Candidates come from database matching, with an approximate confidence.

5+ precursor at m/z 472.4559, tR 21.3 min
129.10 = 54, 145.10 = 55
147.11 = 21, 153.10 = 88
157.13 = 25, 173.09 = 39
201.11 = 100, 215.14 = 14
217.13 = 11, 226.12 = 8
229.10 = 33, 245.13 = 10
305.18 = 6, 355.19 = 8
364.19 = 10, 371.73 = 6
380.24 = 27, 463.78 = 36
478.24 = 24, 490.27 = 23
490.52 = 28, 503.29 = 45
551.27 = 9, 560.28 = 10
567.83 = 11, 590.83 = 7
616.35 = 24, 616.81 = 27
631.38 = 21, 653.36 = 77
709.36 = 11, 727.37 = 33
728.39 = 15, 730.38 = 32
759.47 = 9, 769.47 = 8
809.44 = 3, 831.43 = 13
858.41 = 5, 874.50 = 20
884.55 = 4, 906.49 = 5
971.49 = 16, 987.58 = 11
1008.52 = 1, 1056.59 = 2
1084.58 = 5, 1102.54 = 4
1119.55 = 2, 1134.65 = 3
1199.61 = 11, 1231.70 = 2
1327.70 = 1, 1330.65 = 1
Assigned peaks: y1 +K 147.11; y3 +SA 305.18; y5 +PT 503.29; y6 +K 631.38; y7 +K 759.47; y7^2 380.24; y8 +D 874.50; y9 +I 987.58; y10 +F 1134.65; y10^2 567.83; y11 +P 1231.70; y11^2 616.35; y15^2 809.44; y18^3 +PSR 653.36; b2 +AT 173.09; y1-18 129.10; y7-17^2 371.73; y20-18^2 1084.58; a2 145.10
Interpretation: ATPMPSRPSTTPFIDKKPTSAK
Probability correct: 0.99
Modifications: none
Chemical formula: C104H172N28O32S
Calculated mass: 2357.2413 Da
Bond coverage: 12 of 21
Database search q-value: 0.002
Precursor neutral mass: 2357.243 Da
Residues whose order the peaks leave open: A1-T2, P3-M4, P5-R7, P8-T11, P18-T19, S20-A21

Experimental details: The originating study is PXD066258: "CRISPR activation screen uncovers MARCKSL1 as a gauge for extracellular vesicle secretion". The sample was taken from Homo sapiens. The digestion used trypsin. Tandem mass spectra were obtained by HCD.